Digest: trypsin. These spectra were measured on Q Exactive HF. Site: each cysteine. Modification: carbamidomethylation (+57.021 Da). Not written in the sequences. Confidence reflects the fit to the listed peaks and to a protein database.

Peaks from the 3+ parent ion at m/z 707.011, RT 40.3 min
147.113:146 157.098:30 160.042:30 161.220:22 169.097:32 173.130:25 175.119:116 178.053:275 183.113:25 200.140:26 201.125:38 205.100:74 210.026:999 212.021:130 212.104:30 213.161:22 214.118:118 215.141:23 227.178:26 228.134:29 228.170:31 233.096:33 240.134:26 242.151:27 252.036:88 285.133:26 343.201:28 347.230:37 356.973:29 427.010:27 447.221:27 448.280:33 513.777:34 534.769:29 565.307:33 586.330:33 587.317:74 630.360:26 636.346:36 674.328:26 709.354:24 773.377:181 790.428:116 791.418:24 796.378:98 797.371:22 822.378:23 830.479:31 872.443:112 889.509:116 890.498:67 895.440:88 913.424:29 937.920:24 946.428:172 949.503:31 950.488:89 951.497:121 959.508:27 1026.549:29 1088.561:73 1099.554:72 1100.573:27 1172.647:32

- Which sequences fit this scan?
  VKDTEEEDFHVDQVTTVK
Probability: 99%

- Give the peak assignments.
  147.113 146 y1
157.098 30 n/a
160.042 30 n/a
161.220 22 n/a
169.097 32 n/a
173.130 25 n/a
175.119 116 n/a
178.053 275 n/a
183.113 25 n/a
200.140 26 n/a
201.125 38 n/a
205.100 74 n/a
210.026 999 n/a
212.021 130 n/a
212.104 30 n/a
213.161 22 n/a
214.118 118 n/a
215.141 23 n/a
227.178 26 n/a
228.134 29 n/a
228.170 31 b2
233.096 33 n/a
240.134 26 n/a
242.151 27 n/a
252.036 88 n/a
285.133 26 n/a
343.201 28 b3
347.230 37 y3
356.973 29 n/a
427.010 27 n/a
447.221 27 n/a
448.280 33 y4
513.777 34 y9 2+
534.769 29 n/a
565.307 33 n/a
586.330 33 n/a
587.317 74 y10 2+
630.360 26 n/a
636.346 36 n/a
674.328 26 n/a
709.354 24 y12 2+
773.377 181 n/a
790.428 116 y7
791.418 24 n/a
796.378 98 n/a
797.371 22 n/a
822.378 23 n/a
830.479 31 n/a
872.443 112 n/a
889.509 116 y8
890.498 67 n/a
895.440 88 n/a
913.424 29 n/a
937.920 24 y16-NH3 2+
946.428 172 y16 2+
949.503 31 n/a
950.488 89 n/a
951.497 121 n/a
959.508 27 n/a
1026.549 29 y9
1088.561 73 n/a
1099.554 72 n/a
1100.573 27 n/a
1172.647 32 n/a

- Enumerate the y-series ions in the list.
  y1, y3, y4, y7, y8, y9, y10, y12 and y16.

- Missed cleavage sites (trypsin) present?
  It contains 1, located after K2.

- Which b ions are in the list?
  b2 and b3.